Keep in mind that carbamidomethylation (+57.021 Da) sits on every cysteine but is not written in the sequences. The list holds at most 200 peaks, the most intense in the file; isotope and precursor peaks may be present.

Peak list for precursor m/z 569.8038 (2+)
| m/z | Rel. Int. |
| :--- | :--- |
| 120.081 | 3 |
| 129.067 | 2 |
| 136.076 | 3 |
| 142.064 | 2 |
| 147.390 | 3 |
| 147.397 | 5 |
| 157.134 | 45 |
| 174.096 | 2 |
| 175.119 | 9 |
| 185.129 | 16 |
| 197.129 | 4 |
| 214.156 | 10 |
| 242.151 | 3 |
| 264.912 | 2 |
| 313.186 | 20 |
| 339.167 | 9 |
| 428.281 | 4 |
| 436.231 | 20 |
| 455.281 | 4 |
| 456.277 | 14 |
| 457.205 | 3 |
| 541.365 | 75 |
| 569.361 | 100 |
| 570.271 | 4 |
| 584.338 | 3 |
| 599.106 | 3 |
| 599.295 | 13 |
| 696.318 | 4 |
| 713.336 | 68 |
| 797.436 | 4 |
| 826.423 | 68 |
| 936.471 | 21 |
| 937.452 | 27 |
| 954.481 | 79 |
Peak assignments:
- 175.119: y1+
- 436.231: y3+
- 599.295: y4+
- 713.336: y5+
- 826.423: y6+
- 954.481: y7+
- 185.129: b2+
- 313.186: b3+
- 937.452: y7-NH3+
- 157.134: a2+
- 214.156: internal IQ-CO
- 242.151: internal IQ
- 120.081: F immonium
- 136.076: Y immonium
Best match: AIQINYFNR, probability 99%
Mods: none
Formula: C52H79N15O14
Error: -0.0 ppm
Share of listed intensity explained: 59%
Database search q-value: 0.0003
Measured neutral mass: 1137.593 Da

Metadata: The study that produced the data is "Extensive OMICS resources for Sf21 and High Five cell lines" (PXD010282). The study's record names Spodoptera frugiperda and Trichoplusia ni. Enzyme used for proteolysis: trypsin. Note that fragments of known charge are reported as if singly charged.